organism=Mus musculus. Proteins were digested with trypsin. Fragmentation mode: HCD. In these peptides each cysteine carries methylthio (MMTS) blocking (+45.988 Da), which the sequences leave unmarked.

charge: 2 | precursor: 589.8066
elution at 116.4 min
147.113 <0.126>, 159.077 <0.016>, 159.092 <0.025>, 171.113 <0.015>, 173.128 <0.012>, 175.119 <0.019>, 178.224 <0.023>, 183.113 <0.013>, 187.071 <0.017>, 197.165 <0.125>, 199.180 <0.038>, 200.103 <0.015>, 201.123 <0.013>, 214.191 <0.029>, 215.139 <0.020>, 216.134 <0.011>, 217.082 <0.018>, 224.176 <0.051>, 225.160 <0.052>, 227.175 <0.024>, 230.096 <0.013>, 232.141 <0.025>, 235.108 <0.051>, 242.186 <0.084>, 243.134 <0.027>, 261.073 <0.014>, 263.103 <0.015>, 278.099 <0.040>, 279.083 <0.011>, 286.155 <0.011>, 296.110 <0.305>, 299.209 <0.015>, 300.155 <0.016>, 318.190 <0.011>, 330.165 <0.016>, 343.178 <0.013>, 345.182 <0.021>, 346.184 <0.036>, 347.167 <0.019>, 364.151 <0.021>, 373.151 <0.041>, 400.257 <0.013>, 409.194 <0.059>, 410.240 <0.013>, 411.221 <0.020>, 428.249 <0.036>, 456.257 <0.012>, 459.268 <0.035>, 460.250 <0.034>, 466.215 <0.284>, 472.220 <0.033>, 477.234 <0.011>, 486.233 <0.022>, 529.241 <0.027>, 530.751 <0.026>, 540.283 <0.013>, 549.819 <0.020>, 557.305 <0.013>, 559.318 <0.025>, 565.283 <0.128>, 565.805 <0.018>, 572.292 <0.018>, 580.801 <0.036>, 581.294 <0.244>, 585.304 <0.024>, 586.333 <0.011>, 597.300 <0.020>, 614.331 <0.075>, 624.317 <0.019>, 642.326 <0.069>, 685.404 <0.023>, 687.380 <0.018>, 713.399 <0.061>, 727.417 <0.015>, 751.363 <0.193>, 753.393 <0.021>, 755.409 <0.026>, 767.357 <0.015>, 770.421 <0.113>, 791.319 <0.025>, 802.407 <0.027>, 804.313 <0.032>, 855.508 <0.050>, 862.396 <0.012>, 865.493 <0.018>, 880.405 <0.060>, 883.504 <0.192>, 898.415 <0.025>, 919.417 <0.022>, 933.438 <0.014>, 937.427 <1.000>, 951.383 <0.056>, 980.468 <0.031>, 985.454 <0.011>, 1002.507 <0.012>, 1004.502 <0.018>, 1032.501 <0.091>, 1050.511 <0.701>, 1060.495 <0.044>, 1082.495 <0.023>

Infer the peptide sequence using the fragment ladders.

At charge 2+, a precursor m/z of 589.8066 gives a neutral mass of 1177.599 Da.

y series, C-terminal end first, starting from the mass of water plus a proton (19.018):
y1 147.113: +128.095 = K
y2 296.110: +148.997 = C(+45.99)
y3 409.194: +113.084 = L/I
y4 466.215: +57.021 = G
y5 565.283: +99.068 = V
y6 751.363: +186.080 = W
y7 880.405: +129.042 = E
y8 937.427: +57.022 = G
y9 1050.511: +113.084 = L/I
Taking the last y ion from MH+ leaves 128.09 = K

b series, N-terminal residue first, counted from a proton (1.007):
b2 242.186: +241.179 = a gap (could be K + L/I, in either order)
b3 299.209: +57.023 = G
b4 428.249: +129.040 = E
b5 614.331: +186.082 = W
b6 713.399: +99.068 = V
b7 770.421: +57.022 = G
b8 883.504: +113.083 = L/I
b9 1032.501: +148.997 = C(+45.99)
Interval from the last b ion to the full peptide (MH+ less H2O): 128.09 = K

matched_peptide = KLGEWVGLCK; calculated_mass = 1177.599 Da. These steps cannot tell L from I.

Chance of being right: 0.99
Peak annotations: [(147.113, "y1"), (159.077, "int GE-CO"), (159.092, "W immonium"), (171.113, "int LG"), (187.071, "int GE"), (214.191, "a2"), (224.176, "b2-H2O"), (225.160, "b2-NH3"), (242.186, "b2"), (278.099, "y2-H2O"), (279.083, "y2-NH3"), (286.155, "int WV"), (296.110, "y2"), (299.209, "b3"), (300.155, "int LGE"), (343.178, "int WVG"), (373.151, "int GEW"), (400.257, "a4"), (409.194, "y3"), (410.240, "b4-H2O"), (411.221, "b4-NH3"), (428.249, "b4"), (456.257, "int WVGL"), (466.215, "y4"), (472.220, "int GEWV"), (486.233, "int LGEW"), (565.283, "y5"), (580.801, "p-H2O^2"), (581.294, "p-NH3^2"), (586.333, "a5"), (597.300, "b5-NH3"), (614.331, "b5"), (685.404, "a6"), (713.399, "b6"), (751.363, "y6"), (753.393, "b7-NH3"), (770.421, "b7"), (855.508, "a8"), (862.396, "y7-H2O"), (865.493, "b8-H2O"), (880.405, "y7"), (883.504, "b8"), (919.417, "y8-H2O"), (937.427, "y8"), (1004.502, "a9"), (1032.501, "b9"), (1050.511, "y9")]